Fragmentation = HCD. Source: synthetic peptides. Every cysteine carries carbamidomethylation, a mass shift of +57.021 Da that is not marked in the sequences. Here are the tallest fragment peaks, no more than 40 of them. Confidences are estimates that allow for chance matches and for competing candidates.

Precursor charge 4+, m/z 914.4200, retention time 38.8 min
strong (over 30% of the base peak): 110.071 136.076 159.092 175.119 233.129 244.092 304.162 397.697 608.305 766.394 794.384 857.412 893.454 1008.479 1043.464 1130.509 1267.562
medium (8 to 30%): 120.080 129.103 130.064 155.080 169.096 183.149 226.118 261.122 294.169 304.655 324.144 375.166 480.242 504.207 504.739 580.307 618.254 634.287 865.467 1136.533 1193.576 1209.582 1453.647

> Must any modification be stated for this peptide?
No, none.

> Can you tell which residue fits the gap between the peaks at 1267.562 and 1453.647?
The gap equals 186.085 and corresponds to tryptophan (W), which has a residue mass of 186.079.

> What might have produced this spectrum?
RHWQWVDQTPYNENVTFWHSGEPNNLDER
Confidence: almost certain
Other candidates: none found

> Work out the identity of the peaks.
110.071	H immonium
120.080	F immonium
136.076	Y immonium
159.092	W immonium
175.119	y1
233.129	internal PY-CO
244.092	internal DQ
261.122	internal PY
294.169	b2
304.162	y2
304.655	b4++
324.144	internal HW
375.166	internal PYN
397.697	b5++
480.242	b3
504.207	internal PYNE
504.739	b7++
580.307	a4
608.305	b4
618.254	internal PYNEN
634.287	y11++
766.394	a5
794.384	b5
857.412	y7
893.454	b6
1008.479	b7
1130.509	y10
1136.533	b8
1267.562	y11
1453.647	y12

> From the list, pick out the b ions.
b2, b3, b4, b5, b6, b7 and b8.

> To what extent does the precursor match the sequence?
Taking 914.4188 as the calculated m/z, the error equals +1.3 ppm.

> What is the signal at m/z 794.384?
m/z: 794.384 | Ion: b5 | Description: the first 5 residues (RHWQW), charge 1+